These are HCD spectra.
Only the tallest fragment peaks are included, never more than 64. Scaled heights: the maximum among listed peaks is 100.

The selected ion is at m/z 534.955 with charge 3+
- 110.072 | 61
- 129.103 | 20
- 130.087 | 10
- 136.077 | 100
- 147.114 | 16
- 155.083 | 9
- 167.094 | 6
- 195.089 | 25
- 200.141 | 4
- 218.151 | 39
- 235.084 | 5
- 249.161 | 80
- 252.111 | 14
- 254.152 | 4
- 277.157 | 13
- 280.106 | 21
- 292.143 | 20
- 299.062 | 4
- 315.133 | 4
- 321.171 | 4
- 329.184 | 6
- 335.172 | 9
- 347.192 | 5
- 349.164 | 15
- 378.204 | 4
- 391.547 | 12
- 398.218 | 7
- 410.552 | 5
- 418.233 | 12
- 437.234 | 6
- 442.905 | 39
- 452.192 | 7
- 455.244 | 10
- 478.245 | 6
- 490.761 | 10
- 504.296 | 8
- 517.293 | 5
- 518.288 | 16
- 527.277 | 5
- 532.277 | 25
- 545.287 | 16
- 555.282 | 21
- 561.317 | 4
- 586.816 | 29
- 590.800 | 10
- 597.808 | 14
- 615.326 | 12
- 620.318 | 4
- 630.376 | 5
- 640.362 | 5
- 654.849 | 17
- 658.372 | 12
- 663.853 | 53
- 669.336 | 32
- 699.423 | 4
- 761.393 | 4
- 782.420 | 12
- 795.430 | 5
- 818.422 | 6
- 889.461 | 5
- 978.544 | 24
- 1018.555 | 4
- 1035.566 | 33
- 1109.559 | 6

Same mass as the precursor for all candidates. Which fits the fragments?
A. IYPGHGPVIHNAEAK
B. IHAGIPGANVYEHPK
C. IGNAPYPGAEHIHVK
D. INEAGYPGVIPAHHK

A, peptide IYPGHGPVIHNAEAK.

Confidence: 99%
Annotation: 136.077 -> immonium Y | 249.161 -> a2 | 110.072 -> immonium H | 663.853 -> y13++ | 442.905 -> y13+++ | 218.151 -> y2 | 1035.566 -> y10 | 669.336 -> y6 | 586.816 -> y11++ | 532.277 -> y5 | 195.089 -> internal GH | 978.544 -> y9 | 129.103 -> y1-H2O | 292.143 -> internal PGH | 654.849 -> y13-H2O++ | 147.114 -> y1 | 545.287 -> internal PGHGPV | 518.288 -> y10++ | 349.164 -> internal PGHG | 252.111 -> internal HN | 277.157 -> b2 | 615.326 -> y12++ | 782.420 -> y7 | 418.233 -> y4 | 130.087 -> y1-NH3 | 335.172 -> y6++ | 155.083 -> internal PG | 452.192 -> internal HNAE | 167.094 -> internal GH-CO | 329.184 -> y3-H2O | 410.552 -> y12+++ | 347.192 -> y3 | 200.141 -> y2-H2O | 254.152 -> internal GPV | 315.133 -> internal NAE | 561.317 -> internal PVIHN | 620.318 -> b12-NH3++